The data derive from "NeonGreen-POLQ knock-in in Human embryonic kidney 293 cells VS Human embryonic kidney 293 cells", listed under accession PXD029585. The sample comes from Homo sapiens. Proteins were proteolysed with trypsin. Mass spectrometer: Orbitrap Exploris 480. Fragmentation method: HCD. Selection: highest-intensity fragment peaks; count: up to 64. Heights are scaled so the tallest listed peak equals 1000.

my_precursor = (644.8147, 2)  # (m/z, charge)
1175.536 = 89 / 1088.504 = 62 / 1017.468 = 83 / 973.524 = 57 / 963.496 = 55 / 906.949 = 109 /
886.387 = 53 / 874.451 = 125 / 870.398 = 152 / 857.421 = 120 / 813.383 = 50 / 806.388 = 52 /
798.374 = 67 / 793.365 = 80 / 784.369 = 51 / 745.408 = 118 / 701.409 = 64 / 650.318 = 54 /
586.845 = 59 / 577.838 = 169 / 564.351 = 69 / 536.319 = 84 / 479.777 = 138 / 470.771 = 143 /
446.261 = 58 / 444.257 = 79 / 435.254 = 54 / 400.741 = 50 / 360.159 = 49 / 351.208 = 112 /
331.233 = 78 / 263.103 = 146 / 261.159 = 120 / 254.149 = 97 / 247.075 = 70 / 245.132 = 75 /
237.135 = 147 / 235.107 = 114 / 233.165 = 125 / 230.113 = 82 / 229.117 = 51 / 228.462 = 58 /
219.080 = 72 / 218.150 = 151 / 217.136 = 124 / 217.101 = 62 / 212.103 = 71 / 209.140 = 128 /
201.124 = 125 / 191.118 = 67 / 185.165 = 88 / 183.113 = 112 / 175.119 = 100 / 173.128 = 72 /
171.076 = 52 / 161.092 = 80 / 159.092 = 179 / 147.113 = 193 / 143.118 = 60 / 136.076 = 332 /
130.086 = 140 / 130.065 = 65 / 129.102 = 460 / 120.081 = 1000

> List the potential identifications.
ISAFGYLECSAK 99%

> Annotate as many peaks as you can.
120.08,F immonium
129.10,y1-H2O
130.09,y1-NH3
136.08,Y immonium
147.11,y1
173.13,a2
183.11,b2-H2O
201.12,b2
218.15,y2
254.15,b3-H2O
650.32,y6
813.38,y7
870.40,y8
1017.47,y9
1088.50,y10
1175.54,y11
Looks chimeric with: HVITLHVSALTQTQAVEGEIDLAK (4+, m/z 644.10): b2 237.14, y3 331.23, y4 446.26, b5 564.35, b6 701.41, y7 745.41, y8 874.45, y9 973.52